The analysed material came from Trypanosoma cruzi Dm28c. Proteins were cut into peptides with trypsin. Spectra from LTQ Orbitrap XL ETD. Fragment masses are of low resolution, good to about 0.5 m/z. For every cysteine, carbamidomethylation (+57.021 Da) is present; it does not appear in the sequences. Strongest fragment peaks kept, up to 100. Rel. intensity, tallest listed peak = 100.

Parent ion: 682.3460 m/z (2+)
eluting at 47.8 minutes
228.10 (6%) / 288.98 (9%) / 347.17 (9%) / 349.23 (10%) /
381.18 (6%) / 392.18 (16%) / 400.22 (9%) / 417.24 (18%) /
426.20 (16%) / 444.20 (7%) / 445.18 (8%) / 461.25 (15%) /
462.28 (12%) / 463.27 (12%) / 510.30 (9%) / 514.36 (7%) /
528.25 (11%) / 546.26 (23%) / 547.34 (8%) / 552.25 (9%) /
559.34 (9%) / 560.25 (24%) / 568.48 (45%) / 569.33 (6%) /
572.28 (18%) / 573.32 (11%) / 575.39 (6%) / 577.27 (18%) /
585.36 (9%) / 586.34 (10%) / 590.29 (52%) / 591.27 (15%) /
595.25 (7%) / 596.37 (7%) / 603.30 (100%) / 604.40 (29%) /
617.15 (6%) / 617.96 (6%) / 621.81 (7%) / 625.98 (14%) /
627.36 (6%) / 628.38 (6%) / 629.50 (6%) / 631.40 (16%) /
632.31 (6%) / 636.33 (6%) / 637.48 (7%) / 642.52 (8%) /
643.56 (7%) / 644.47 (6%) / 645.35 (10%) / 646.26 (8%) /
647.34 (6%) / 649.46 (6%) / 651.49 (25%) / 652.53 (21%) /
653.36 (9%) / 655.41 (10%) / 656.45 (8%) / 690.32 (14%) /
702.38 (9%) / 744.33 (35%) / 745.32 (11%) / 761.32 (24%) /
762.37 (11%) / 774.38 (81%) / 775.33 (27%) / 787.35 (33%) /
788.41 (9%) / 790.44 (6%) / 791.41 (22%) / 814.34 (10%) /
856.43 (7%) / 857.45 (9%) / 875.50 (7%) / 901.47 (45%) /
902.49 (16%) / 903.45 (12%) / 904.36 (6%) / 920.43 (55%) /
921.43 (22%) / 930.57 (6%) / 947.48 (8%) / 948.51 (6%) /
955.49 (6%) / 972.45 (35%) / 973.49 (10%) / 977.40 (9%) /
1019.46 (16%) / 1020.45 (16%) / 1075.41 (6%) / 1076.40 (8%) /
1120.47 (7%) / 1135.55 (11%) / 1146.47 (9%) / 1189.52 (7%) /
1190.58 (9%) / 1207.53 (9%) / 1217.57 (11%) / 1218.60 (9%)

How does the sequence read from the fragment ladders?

From precursor m/z 682.3460 and charge 2+, the neutral mass comes to 1362.677 Da.

Reading from the C-terminal end, the y series starts at water plus a proton (19.018):
y? 417.24: +398.22 = an unread stretch
y? 546.26: +129.02 = E
y? 603.30: +57.04 = G
y? 787.35: +184.05 = a mass that would fit A + L/I, or P + S
y? 901.47: +114.12 = N
y? 972.45: +70.98 = A
y? 1135.55: +163.10 = Y
Gap between the last y ion and the whole peptide (MH+): 228.13 = a mass that would fit D + L/I, or E + V, or M + P, or N + N

Here is the b series, read from the N-terminus and starting from a proton (1.007):
b? 392.18: +391.17 = an unread stretch
b? 463.27: +71.09 = A
b? 577.27: +114.00 = N
b? 690.32: +113.05 = L/I
b? 761.32: +71.00 = A
b? 947.48: +186.16 = a mass that would fit W, or A + D, or E + G, or S + V
b? 1075.41: +127.93 = K/Q
b? 1146.47: +71.06 = A
b? 1217.57: +71.10 = A
Between the last b ion and the whole peptide (MH+ - H2O): 128.10 = K/Q

The steps fix (228.13 Da)YANLAGE(K/Q)AA(K/Q), where a mass stands for residues that they leave open. Each L may be isoleucine.

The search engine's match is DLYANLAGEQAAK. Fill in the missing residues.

- DL: calculated 228.111, observed 228.13
Calculated mass 1362.678 Da; observed 1362.677 Da.

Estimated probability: 0.99
Interpreted peaks: 392.18 (b3); 400.22 (y4-NH3); 417.24 (y4); 445.18 (b4-H2O); 463.27 (b4); 528.25 (y5-H2O); 546.26 (y5); 547.34 (y5 isotope); 559.34 (b5-H2O or y11-H2O++); 560.25 (b5-NH3); 568.48 (y11++); 577.27 (b5); 603.30 (y6); 604.40 (y6 isotope); 690.32 (b6); 744.33 (b7-NH3); 745.32 (b7-NH3 isotope); 761.32 (b7); 762.37 (b7 isotope); 787.35 (y8); 788.41 (y8 isotope); 790.44 (a8); 901.47 (y9); 902.49 (y9 isotope); 947.48 (b9); 948.51 (b9 isotope); 955.49 (y10-NH3); 972.45 (y10); 973.49 (y10 isotope); 1075.41 (b10); 1135.55 (y11); 1146.47 (b11); 1217.57 (b12); 1218.60 (b12 isotope)